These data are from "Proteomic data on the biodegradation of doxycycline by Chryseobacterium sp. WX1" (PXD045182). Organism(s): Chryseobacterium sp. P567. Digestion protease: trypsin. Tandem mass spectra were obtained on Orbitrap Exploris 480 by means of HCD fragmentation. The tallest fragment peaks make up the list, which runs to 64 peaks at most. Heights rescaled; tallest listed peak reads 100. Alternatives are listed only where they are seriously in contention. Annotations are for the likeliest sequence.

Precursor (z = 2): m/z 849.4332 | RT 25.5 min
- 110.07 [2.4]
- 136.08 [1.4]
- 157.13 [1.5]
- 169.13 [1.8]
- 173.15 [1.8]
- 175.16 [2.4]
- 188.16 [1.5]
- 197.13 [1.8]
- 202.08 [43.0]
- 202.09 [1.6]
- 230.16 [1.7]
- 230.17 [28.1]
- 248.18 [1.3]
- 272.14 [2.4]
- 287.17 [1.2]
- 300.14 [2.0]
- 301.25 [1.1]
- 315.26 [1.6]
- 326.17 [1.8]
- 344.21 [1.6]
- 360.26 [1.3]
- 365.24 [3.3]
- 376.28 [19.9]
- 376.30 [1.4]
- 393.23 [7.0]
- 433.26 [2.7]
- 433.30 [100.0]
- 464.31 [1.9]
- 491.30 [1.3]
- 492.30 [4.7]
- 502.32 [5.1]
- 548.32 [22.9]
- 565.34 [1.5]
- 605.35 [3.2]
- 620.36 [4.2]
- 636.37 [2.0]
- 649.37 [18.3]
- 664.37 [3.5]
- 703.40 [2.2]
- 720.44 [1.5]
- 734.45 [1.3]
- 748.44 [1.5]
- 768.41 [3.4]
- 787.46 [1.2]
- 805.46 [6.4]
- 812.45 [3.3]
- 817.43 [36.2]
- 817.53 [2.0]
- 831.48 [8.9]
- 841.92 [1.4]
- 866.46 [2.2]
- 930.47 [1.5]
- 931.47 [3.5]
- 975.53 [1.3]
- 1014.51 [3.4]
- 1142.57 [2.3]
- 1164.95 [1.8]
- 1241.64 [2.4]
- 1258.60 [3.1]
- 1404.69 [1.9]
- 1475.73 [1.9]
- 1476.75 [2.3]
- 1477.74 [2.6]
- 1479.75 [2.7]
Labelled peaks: 376.28 [y1], 491.30 [y2], 605.35 [y3], 768.41 [y4], 931.47 [y5], 393.23 [b1], 492.30 [b2], 620.36 [b3], 930.47 [b5], 1014.51 [y6-CH4SO], 1142.57 [y7-CH4SO], 1241.64 [y8-CH4SO], 703.40 [b4-CH4SO], 866.46 [b5-CH4SO], 1258.60 [b8-CH4SO], 365.24 [a1], 464.31 [a2], 817.43 [precursor-CH4SO²⁺], 136.08 [immonium Y], 230.17 [intact tag]
Possible sequences: {"(tmt)-YVQM(ox)YYNDK(tmt)": "90%"}
Elemental formula: C72[13C]8H118N14[15N]2O22S | Bonds covered: 8 of 8 | Measured neutral mass: 1696.852 Da | Residues the ladder does not order: none